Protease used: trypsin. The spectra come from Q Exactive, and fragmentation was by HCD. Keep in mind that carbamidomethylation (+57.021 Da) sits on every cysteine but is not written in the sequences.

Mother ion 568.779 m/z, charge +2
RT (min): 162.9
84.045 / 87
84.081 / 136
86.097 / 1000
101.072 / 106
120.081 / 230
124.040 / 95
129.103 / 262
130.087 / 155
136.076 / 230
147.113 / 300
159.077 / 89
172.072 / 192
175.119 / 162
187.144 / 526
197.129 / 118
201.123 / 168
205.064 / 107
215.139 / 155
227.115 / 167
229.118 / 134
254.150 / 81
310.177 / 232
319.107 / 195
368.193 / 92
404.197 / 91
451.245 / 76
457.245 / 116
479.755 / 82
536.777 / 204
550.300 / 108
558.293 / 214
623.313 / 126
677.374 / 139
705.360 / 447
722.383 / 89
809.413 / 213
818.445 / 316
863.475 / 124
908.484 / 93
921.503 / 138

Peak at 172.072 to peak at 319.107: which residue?
Spacing 147.035 -> methionine (M) with oxidation, residue mass 147.035.

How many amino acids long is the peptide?
Residue count: 10.

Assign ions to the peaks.
y1+ +K	147.113
y2+ +Y	310.177
y3+ +F	457.245
y4+ +T	558.293
y5+ +F	705.360
y6+ +I	818.445
b3+ +GGG	172.072
b4+ +M[Oxidation]	319.107
y1-H2O+	129.103
y1-NH3+	130.087
b5-CH4SO+	368.193
parent-CH4SO++	536.777
internal GM[Oxidation]	205.064
immonium K-NH3	84.081
immonium L/I	86.097
immonium F	120.081
immonium Y	136.076

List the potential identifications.
GGGM[Oxidation]IFTFYK, almost certain